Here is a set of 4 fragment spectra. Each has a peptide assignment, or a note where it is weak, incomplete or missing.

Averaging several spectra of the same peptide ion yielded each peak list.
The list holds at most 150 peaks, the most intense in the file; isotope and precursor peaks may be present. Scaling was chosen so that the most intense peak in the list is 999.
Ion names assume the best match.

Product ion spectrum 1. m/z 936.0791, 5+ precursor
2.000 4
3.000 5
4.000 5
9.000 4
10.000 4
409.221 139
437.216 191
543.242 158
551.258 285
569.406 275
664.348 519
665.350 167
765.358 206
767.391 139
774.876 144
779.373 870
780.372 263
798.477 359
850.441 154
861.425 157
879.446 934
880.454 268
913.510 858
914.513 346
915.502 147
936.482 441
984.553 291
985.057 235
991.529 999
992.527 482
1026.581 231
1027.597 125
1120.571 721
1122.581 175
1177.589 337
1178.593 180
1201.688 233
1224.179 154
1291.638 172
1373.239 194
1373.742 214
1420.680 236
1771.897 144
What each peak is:
437.22 → b4
551.26 → b5
664.35 → b6
779.37 → b7
991.53 → b9
1120.57 → b10
1177.59 → b11
1291.64 → b12
1420.68 → b13
774.88 → b14 2+
861.43 → b8-NH3
409.22 → a4
665.35 → b6 isotope
780.37 → b7 isotope
992.53 → b9 isotope
1178.59 → b11 isotope
Rank 1: LGEHNIDVLEGNEQFINAAKIITHPNFN[Deamidated]GNTLDNDIMLIKLS (confidence 30%) or LGEHNIDVLEGNEQFINAAKIITHPNFNGN[Deamidated]TLDNDIMLIKLS (confidence 5%) or LGEHNIDVLEGNEQFIN[Deamidated]AAKIITHPNFNGNTLDNDIMLIKLS (confidence 5%) or LGEHNIDVLEGNEQFINAAKIITHPNFNGNTLDN[Deamidated]DIMLIKLS (confidence 5%)
The fragments leave the site open.

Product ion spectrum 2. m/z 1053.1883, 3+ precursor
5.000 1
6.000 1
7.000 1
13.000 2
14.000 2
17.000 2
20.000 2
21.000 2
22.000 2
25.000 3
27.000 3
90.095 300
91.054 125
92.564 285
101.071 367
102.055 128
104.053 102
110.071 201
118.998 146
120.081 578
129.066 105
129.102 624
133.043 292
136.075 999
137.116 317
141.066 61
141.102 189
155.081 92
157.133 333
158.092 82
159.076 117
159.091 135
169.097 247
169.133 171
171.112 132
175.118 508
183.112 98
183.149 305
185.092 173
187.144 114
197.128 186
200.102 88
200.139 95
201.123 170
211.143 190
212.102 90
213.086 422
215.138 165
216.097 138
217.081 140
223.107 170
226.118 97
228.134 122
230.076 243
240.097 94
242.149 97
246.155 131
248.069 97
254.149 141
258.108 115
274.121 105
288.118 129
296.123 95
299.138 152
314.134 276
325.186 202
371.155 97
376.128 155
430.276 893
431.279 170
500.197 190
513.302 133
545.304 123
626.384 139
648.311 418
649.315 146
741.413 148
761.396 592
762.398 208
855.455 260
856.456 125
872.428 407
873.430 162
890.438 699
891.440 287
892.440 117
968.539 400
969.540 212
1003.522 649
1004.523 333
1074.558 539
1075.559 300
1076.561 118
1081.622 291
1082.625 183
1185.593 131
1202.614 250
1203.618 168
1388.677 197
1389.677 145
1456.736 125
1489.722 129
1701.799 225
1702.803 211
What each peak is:
175.12 → y1
246.16 → y2
430.28 → y4
545.30 → y5
648.31 → y6
761.40 → y7
890.44 → y8
1003.52 → y9
1074.56 → y10
1202.61 → y11
1388.68 → y13
1489.72 → y14
1701.80 → y16
513.30 → b5
626.38 → b6
741.41 → b7
855.46 → b8
968.54 → b9
1081.62 → b10
1456.74 → b13
158.09 → y1-NH3
872.43 → y8-H2O
1185.59 → y11-NH3
141.10 → b3-H2O 2+
141.07 → int. TG-H2O
159.08 → int. TG
171.11 → int. LG
185.09 → int. PD-CO
200.10 → int. QA
200.14 → int. NL-CO
213.09 → int. PD
216.10 → int. SQ
217.08 → int. DT
226.12 → int. QP
228.13 → int. NL
230.08 → int. DN
240.10 → int. EQ-H2O
248.07 → int. C[Carbamidomethyl]S
258.11 → int. EQ
274.12 → int. LC[Carbamidomethyl]
288.12 → int. TGE
296.12 → int. PDT-H2O
314.13 → int. PDT
371.16 → int. PDTG
376.13 → int. C[Carbamidomethyl]SQ
500.20 → int. PDTGE
101.07 → imm Q
102.06 → imm E
133.04 → imm C(cam)
431.28 → y4 isotope
649.32 → y6 isotope
762.40 → y7 isotope
856.46 → b8 isotope
873.43 → y8-H2O isotope
891.44 → y8 isotope
892.44 → y8 2nd isotope
969.54 → b9 isotope
1004.52 → y9 isotope
1075.56 → y10 isotope
1076.56 → y10 2nd isotope
1082.63 → b10 isotope
1203.62 → y11 isotope
1389.68 → y13 isotope
1702.80 → y16 isotope
Rank 1: KLGVDIDNLLC[Carbamidomethyl]SQPDTGEQALEICDALAR (confidence 99%)

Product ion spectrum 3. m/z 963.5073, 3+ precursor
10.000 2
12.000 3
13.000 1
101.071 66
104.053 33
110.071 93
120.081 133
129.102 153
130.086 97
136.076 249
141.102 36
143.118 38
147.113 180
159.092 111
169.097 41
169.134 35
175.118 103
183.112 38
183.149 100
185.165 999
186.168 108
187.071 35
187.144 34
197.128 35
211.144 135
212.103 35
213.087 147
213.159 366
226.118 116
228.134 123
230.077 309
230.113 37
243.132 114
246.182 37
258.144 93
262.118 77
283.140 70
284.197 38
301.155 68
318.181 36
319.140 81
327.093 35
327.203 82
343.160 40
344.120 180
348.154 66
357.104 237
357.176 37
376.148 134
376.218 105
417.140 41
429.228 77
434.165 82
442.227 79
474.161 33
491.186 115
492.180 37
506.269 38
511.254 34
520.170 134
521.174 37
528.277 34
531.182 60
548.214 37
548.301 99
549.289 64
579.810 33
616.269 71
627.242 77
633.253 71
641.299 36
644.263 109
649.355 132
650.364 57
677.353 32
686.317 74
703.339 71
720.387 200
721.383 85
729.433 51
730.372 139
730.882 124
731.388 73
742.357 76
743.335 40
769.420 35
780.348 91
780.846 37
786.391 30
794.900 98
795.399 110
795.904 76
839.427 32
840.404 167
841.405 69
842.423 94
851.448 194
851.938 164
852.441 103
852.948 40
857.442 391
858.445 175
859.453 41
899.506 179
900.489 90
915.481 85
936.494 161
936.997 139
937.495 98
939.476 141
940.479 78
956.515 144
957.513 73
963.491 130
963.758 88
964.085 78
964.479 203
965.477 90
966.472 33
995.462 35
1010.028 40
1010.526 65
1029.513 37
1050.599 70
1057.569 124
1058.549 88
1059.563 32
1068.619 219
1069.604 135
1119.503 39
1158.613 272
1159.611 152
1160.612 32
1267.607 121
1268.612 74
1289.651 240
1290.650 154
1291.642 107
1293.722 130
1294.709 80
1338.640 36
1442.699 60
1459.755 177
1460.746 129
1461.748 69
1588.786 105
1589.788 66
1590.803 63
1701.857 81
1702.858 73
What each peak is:
147.11 → y1
376.22 → y3
548.30 → y5
649.36 → y6
720.39 → y7
857.44 → y8
429.23 → y8 2+
956.52 → y9
1057.57 → y10
1158.61 → y11
579.81 → y11 2+
1289.65 → y12
1459.76 → y14
730.37 → y14 2+
1588.79 → y15
794.90 → y15 2+
1701.86 → y16
851.45 → y16 2+
936.49 → y18 2+
1010.03 → y19 2+
129.10 → y1-H2O
130.09 → y1-NH3
258.14 → y2-NH3
839.43 → y8-H2O
939.48 → y9-NH3
786.39 → y15-NH3 2+
1058.55 → y20-H2O 2+
283.14 → int. ATQ-H2O
284.20 → int. GII
301.16 → int. ATQ
318.18 → int. FGI
101.07 → imm Q
104.05 → imm M
110.07 → imm H
120.08 → imm F
650.36 → y6 isotope
721.38 → y7 isotope
730.88 → y14 2+ isotope
731.39 → y14 2+ 2nd isotope
795.40 → y15 2+ isotope
795.90 → y15 2+ 2nd isotope
851.94 → y16 2+ isotope
852.44 → y16 2+ 2nd isotope
852.95 → y16 2+ 3rd isotope
858.45 → y8 isotope
859.45 → y8 2nd isotope
937.00 → y18 2+ isotope
937.50 → y18 2+ 2nd isotope
940.48 → y9-NH3 isotope
957.51 → y9 isotope
1010.53 → y19 2+ isotope
1159.61 → y11 isotope
1160.61 → y11 2nd isotope
1290.65 → y12 isotope
1291.64 → y12 2nd isotope
1460.75 → y14 isotope
1461.75 → y14 2nd isotope
1589.79 → y15 isotope
1590.80 → y15 2nd isotope
1702.86 → y16 isotope
Rank 1: LAKVIN[Deamidated]DN[Deamidated]FGIIEGLMTTVHATTATQK (confidence 99%)

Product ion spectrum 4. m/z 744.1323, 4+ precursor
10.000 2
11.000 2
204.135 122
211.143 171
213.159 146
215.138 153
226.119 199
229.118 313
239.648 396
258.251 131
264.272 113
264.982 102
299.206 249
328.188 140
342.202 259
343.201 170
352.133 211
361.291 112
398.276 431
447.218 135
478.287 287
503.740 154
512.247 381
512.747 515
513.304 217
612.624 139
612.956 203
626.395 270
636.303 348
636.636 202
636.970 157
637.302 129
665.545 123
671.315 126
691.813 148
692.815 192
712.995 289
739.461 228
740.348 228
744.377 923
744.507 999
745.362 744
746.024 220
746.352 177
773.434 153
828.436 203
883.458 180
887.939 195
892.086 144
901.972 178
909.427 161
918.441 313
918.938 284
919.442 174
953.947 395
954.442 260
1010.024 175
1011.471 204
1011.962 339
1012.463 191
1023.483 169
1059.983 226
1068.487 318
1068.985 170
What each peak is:
478.29 → y3
239.65 → y3 2+
1023.48 → y8
512.25 → y8 2+
691.81 → y11 2+
918.44 → y17 2+
612.62 → y17 3+
953.95 → y18 2+
636.30 → y18 3+
1011.47 → y19 2+
1068.49 → y20 2+
299.21 → b3
398.28 → b4
513.30 → b5
626.40 → b6
739.46 → b7
503.74 → y8-NH3 2+
909.43 → y17-H2O 2+
1059.98 → y20-NH3 2+
213.16 → int. LV
229.12 → int. DI
328.19 → int. VDI
342.20 → int. DIL
343.20 → int. KVD
612.96 → y17 3+ isotope
636.64 → y18 3+ isotope
636.97 → y18 3+ 2nd isotope
637.30 → y18 3+ 3rd isotope
918.94 → y17 2+ isotope
919.44 → y17 2+ 2nd isotope
954.44 → y18 2+ isotope
1011.96 → y19 2+ isotope
1012.46 → y19 2+ 2nd isotope
1068.99 → y20 2+ isotope
Rank 1: LGKVDILVNN[Deamidated]AGGGGPKPFDMPMADFRR (confidence 80%) or LGKVDILVN[Deamidated]NAGGGGPKPFDMPMADFRR (confidence 10%)
The fragments leave the site open.

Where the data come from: In terms of species, the sample is from Escherichia coli. Fragmentation was done with HCD.